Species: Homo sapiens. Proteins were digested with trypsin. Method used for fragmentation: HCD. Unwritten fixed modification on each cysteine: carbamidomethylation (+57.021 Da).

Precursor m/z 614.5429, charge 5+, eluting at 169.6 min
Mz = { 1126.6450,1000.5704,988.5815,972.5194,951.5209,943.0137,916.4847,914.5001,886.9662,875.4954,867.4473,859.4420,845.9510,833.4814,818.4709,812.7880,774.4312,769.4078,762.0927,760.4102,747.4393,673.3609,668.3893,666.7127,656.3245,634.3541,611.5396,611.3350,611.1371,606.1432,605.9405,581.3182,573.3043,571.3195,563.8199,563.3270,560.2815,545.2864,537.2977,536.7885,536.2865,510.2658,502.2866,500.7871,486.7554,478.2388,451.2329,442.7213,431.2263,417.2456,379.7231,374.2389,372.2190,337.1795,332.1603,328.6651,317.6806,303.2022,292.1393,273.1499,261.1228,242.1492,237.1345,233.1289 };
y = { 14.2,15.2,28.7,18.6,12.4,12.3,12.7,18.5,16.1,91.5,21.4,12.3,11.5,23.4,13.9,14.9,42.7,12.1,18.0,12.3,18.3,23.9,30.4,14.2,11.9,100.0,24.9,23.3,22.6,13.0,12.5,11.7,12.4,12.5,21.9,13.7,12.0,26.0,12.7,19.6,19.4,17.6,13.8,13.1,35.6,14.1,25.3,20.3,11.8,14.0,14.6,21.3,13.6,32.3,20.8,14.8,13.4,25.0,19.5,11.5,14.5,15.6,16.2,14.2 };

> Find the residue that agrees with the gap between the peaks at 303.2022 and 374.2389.
Taking the difference yields 71.0367, in agreement with alanine (A), residue mass 71.0371.

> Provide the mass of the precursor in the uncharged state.
With 1.00728 as the proton mass, (m/z − 1.00728) × 5 = 3067.678 Da.

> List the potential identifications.
(carb)-KHVHQIDAVLLSHPDPLHLGALPYAVGK, 0.99

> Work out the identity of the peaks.
233.13 int PY-CO; 237.13 int HV; 242.15 int QI; 261.12 int PY; 273.15 b4(2+); 292.14 b2-NH3; 303.20 y3; 317.68 y6(2+); 328.67 b5-NH3(2+); 332.16 int PYA; 337.18 b5(2+); 374.24 y4; 431.23 int PYAV; 442.72 b7-NH3(2+); 451.23 b7(2+); 478.24 b8-NH3(2+); 486.76 b8(2+); 536.29 b9(2+); 536.79 b9(2+)+i; 537.30 y5; 545.29 b4; 560.28 int PDPLH; 563.33 y11(2+); 611.14 parent-NH3(5+); 611.34 parent-NH3(5+)+i; 611.54 parent-NH3(5+)+2i; 634.35 y6; 656.32 b5-NH3; 666.71 y19(3+); 668.39 y13(2+); 673.36 b5; 747.44 y7; 769.41 b6-NH3; 774.43 y15(2+); 818.47 y8; 867.45 b15(2+); 875.50 y9; 943.01 y18(2+); 988.58 y10

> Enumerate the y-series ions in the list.
y3, y4, y5, y6, y7, y8, y9, y10, y11, y13, y15, y18 and y19.